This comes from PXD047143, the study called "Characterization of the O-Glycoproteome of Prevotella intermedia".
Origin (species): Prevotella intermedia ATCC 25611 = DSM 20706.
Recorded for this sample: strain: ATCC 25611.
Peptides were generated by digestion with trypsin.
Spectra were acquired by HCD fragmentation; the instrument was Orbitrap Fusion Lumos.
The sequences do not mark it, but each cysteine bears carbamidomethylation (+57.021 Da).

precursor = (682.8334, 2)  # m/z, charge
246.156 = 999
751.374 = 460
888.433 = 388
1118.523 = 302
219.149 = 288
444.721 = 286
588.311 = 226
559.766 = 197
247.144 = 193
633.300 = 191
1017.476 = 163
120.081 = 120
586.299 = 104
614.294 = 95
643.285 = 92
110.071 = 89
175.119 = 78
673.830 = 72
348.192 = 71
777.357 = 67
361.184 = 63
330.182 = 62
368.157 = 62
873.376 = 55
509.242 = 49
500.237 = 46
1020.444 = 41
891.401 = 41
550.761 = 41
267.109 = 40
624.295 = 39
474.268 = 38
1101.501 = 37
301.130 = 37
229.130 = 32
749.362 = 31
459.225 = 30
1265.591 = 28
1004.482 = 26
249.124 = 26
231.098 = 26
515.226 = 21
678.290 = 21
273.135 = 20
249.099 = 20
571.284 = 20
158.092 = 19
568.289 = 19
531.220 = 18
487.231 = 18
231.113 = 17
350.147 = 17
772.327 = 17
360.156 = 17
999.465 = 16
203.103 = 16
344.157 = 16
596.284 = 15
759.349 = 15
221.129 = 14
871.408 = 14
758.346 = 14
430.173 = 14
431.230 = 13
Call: VFTEHYNIDAR (high)
Calculated monoisotopic mass: 1363.6521 Da
Explained intensity: 94%
Bond coverage: 10 of 10
Precursor neutral mass: 1363.652 Da
Order not shown by the fragments: none
Fragment assignments: y2 at 246.16 | y6 at 751.37 | y7 at 888.43 | y9 at 1118.52 | a2 at 219.15 | y7²⁺ at 444.72 | y5 at 588.31 | y9²⁺ at 559.77 | b2 at 247.14 | y10²⁺ at 633.30 | y8 at 1017.48 | imm F at 120.08 | a5 at 586.30 | b5 at 614.29 | imm H at 110.07 | y1 at 175.12 | parent-H2O²⁺ at 673.83 | b3 at 348.19 | b6 at 777.36 | y3 at 361.18 | b3-H2O at 330.18 | internal TEH at 368.16 | y8²⁺ at 509.24 | y8-H2O²⁺ at 500.24 | b7 at 891.40 | y9-H2O²⁺ at 550.76 | internal EH at 267.11 | y10-H2O²⁺ at 624.30 | y4 at 474.27 | b9-H2O at 1101.50 | internal HY at 301.13 | a6 at 749.36 | b4-H2O at 459.23 | y10 at 1265.59 | b8 at 1004.48 | internal FT at 249.12 | internal TE at 231.10 | internal FTEH at 515.23 | internal HY-CO at 273.14 | internal EH-H2O at 249.10 | y5-NH3 at 571.28 | y1-NH3 at 158.09 | internal TEHY at 531.22 | internal FT-H2O at 231.11 | internal TEH-H2O at 350.15 | y8-H2O at 999.47 | internal TE-CO at 203.10 | y3-NH3 at 344.16 | b5-H2O at 596.28 | b6-H2O at 759.35 | internal FT-CO at 221.13 | y7-NH3 at 871.41 | internal EHY at 430.17